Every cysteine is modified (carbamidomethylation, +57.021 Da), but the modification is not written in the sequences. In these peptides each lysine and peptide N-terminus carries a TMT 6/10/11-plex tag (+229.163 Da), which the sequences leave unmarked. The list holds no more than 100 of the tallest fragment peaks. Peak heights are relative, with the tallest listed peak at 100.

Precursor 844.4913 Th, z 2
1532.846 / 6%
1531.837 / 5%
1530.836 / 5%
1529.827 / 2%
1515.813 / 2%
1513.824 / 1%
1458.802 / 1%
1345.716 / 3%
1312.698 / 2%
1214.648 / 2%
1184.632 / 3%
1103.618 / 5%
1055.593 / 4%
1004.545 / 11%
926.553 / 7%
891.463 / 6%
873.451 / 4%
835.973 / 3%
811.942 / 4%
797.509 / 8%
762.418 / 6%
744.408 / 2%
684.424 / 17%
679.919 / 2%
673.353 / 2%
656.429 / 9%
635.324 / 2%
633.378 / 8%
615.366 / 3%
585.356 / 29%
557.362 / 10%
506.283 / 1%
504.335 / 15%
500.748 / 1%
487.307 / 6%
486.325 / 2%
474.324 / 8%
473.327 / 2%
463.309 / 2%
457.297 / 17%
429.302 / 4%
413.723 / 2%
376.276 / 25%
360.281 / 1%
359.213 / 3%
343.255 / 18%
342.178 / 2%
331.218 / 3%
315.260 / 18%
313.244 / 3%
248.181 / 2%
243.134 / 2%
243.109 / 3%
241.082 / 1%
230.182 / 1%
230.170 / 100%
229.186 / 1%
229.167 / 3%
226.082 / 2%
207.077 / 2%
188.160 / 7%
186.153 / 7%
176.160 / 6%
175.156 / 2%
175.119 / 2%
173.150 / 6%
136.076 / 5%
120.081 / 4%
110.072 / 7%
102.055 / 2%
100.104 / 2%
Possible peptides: {"LNQVLEEEQK": 0.90}
Chemical formula: C68[13C]8H128N16[15N]2O24
Error: +7.3 ppm
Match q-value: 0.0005
Protein match: Ubiquinone biosynthesis protein COQ9, mitochondrial (Coq9, Q8K1Z0)
Location: 152-161
Species: Mus musculus
Fragment assignments: 102.06 immonium E, 230.17 whole tag, 243.11 internal-NQ, 243.13 internal-LE, 315.26 a1+, 342.18 internal-NQV, 343.26 b1+, 376.28 y1+, 429.30 a2+, 457.30 b2+, 486.33 y2-H2O+, 487.31 y2-NH3+, 504.34 y2+, 557.36 a3+, 585.36 b3+, 615.37 y3-H2O+, 633.38 y3+, 656.43 a4+, 684.42 b4+, 744.41 y4-H2O+, 762.42 y4+, 797.51 b5+, 835.97 precursor-NH3++, 873.45 y5-H2O+, 891.46 y5+, 926.55 b6+, 1004.55 y6+, 1055.59 b7+, 1103.62 y7+, 1184.63 b8+, 1214.65 y8-NH3+, 1312.70 b9+, 1345.72 y9+

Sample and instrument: The sample was prepared from Mus musculus. The sample: strain: C57BL/6 background; material: tibialis anterior muscle; health: mixed: healthy and Duchenne muscular dystrophy models; time: 80 weeks of age; multiplexed genotypes: wild type, mdx, mdx52 (3 mice each); fraction: IEF fraction 48. The proteins underwent trypsin digestion. Data were collected with HCD fragmentation on Q Exactive.